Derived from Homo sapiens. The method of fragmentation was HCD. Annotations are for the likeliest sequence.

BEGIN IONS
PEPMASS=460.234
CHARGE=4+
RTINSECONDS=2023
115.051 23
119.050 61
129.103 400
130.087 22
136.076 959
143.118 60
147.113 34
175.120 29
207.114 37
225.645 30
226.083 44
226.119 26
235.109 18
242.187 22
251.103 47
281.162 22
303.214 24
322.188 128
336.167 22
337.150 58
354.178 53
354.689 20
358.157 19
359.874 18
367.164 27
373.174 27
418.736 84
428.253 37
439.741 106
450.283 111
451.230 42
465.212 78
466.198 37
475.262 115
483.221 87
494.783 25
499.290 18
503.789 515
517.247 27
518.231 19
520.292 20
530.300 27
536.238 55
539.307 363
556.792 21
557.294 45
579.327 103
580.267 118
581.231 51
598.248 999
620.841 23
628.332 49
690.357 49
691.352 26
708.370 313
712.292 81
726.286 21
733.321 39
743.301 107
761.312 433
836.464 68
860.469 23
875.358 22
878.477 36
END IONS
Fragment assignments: 129.10: y1-H2O, 130.09: y1-NH3, 136.08: immonium Y, 147.11: y1, 207.11: YA-CO internal, 225.65: y3++, 226.08: b2, 235.11: YA internal, 242.19: LK internal, 281.16: y4-H2O++, 303.21: y2, 336.17: b3-H2O, 337.15: b3-NH3, 354.18: b3, 354.69: y5++, 359.87: y9+++, 373.17: KED internal, 418.74: y6++, 428.25: GLKE internal, 450.28: y3, 465.21: b4-H2O, 466.20: b4-NH3, 483.22: b4, 494.78: y8-H2O++, 503.79: y8++, 530.30: y9-H2O++, 536.24: KEDY internal, 539.31: y9++, 579.33: y4, 598.25: b5, 620.84: y10++, 690.36: y5-H2O, 708.37: y5, 733.32: a6, 743.30: b6-H2O, 761.31: b6, 836.46: y6
Top hit: (-17.03)-QNKEDYAGLKEEFRK 99%
Mods: cyclisation to pyroglutamate on the N-terminus
Monoisotopic mass: 1836.9006 Da
Intensity explained: 81%
Bond coverage: 12 of 14
Species: Homo sapiens
Measured neutral mass: 1836.907 Da
Residues whose order the peaks leave open: Q1-N2, G8-L9